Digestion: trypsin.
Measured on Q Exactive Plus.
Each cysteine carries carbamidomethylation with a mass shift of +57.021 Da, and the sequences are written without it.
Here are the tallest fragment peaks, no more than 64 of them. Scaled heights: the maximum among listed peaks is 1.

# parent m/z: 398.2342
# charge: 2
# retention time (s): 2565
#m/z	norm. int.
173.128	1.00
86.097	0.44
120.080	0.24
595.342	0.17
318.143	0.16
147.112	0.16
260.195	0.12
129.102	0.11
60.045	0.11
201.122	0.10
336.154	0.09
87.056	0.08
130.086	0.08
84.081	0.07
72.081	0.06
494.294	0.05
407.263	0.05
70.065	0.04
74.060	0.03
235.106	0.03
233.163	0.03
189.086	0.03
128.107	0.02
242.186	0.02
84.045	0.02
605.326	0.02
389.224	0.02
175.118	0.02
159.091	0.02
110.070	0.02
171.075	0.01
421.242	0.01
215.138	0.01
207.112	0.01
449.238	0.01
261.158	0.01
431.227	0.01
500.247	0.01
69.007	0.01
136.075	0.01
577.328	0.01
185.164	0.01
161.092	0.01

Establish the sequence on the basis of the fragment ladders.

A precursor at m/z 398.2342 with charge 2+ means a neutral mass of 794.454 Da.

y ladder as read from the C-terminus, with water plus a proton (19.018) as the base:
y1 147.112: +128.094 = K
y2 260.195: +113.083 = L/I
y3 407.263: +147.068 = F
y4 494.294: +87.031 = S
y5 595.342: +101.048 = T
From the end of the y ladder to the whole peptide (MH+): 200.12 = a gap (could be L/I + S, or T + V, in either order)

Result: {200.12}TSFLK, incomplete where a mass is shown. Read L as L or I.

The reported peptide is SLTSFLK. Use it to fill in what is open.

SL weighs 200.116, for the gap of 200.12.
Its calculated mass is 794.454 Da, and the precursor gives 794.454.

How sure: 0.99
Marked peaks:
147.11  y(1)
260.20  y(2)
407.26  y(3)
494.29  y(4)
595.34  y(5)
201.12  b(2)
129.10  y(1)-H2O
130.09  y(1)-NH3
242.19  y(2)-H2O
577.33  y(5)-H2O
60.05  a(1)
173.13  a(2)
389.22  p-H2O 2+
161.09  internal-TS-CO
171.08  internal-TS-H2O
189.09  internal-TS
207.11  internal-SF-CO
215.14  internal-LT
233.16  internal-FL-CO
235.11  internal-SF
261.16  internal-FL
318.14  internal-TSF-H2O
336.15  internal-TSF
449.24  internal-LTSF
74.06  imm T
84.08  imm K-NH3
86.10  imm L/I
120.08  imm F